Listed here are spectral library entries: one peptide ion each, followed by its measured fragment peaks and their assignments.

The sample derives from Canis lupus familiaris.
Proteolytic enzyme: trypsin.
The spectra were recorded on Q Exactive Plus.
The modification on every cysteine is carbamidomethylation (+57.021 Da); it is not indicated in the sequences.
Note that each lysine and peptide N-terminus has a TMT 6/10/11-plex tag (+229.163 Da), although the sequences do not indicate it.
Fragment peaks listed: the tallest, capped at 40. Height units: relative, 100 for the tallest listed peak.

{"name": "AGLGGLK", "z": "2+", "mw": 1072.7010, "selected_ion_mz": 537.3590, "ions": [[102.055,8],[110.072,78],[120.081,7],[173.150,5],[176.160,7],[186.153,4],[188.160,10],[213.637,17],[227.634,5],[229.167,4],[230.170,100,"tag ion"],[239.113,9],[247.197,4],[248.181,40],[317.201,7],[330.234,18,"a2"],[358.229,39,"b2"],[376.276,50,"y1"],[454.260,5],[471.313,11,"b3"],[487.308,8],[489.360,12,"y2"],[505.318,28],[528.848,8,"p-NH3++"],[585.355,18,"b5"],[603.403,16,"y4"],[612.312,8],[626.312,12],[668.859,6],[670.444,5,"a6"],[682.854,10],[698.440,9,"b6"],[716.485,20,"y5"],[732.386,10],[773.909,5],[782.915,4],[844.547,7],[899.560,5],[915.585,12],[916.583,31]]}
Estimated probability: 85%

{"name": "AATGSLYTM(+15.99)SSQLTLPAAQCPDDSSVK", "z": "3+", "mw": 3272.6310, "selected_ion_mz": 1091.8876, "ions": [[101.072,17,"imm. Q"],[110.072,31],[136.076,55,"imm. Y"],[138.055,33],[141.103,16,"PA-CO internal"],[169.097,32,"PA internal"],[216.098,15,"SQ internal"],[230.170,49,"tag ion"],[235.075,13,"M(+15.99)S internal"],[240.135,22,"PAA internal"],[249.089,13,"TM(+15.99) internal"],[325.186,20],[368.193,20,"PAAQ internal"],[372.246,14,"b2"],[376.275,60,"y1"],[463.306,19],[475.343,17,"y2"],[488.768,32],[497.775,25],[501.175,15,"QCPD internal"],[562.285,33],[562.376,20,"y3"],[614.810,15],[617.345,43,"b5"],[649.409,53,"y4"],[689.402,64],[702.433,18,"a6"],[730.429,88,"b6"],[752.370,23,"y12++"],[764.435,27,"y5"],[809.300,13],[865.498,14,"a7"],[893.494,91,"b7"],[976.517,100,"y7"],[994.542,42,"b8"],[1136.547,39,"y8"],[1141.575,23,"b9"],[1228.607,15,"b10"],[1315.639,16,"b11"],[1503.731,90,"y12"]]}
Estimated probability: 99%

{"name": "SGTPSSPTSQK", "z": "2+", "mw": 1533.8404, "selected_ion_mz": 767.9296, "ions": [[110.072,7],[150.091,100],[176.160,7],[183.737,5],[230.170,80,"tag ion"],[248.180,8],[270.718,6],[317.204,9,"b1"],[350.134,21],[353.943,6],[374.224,13,"b2"],[376.276,40,"y1"],[447.276,23,"a3"],[475.273,30,"b3"],[505.323,6],[591.363,10,"y3"],[637.518,6],[665.357,9],[718.386,7],[745.916,10],[746.397,21,"b6"],[758.922,13,"p-H2O++"],[789.469,20,"y5"],[876.506,8,"y6"],[885.774,7],[945.484,6],[963.542,7,"y7"],[1060.587,33,"y8"],[1131.921,6],[1218.630,7],[1376.743,7],[1377.704,20],[1379.727,9],[1380.719,10],[1401.192,7]]}
Estimated probability: 99%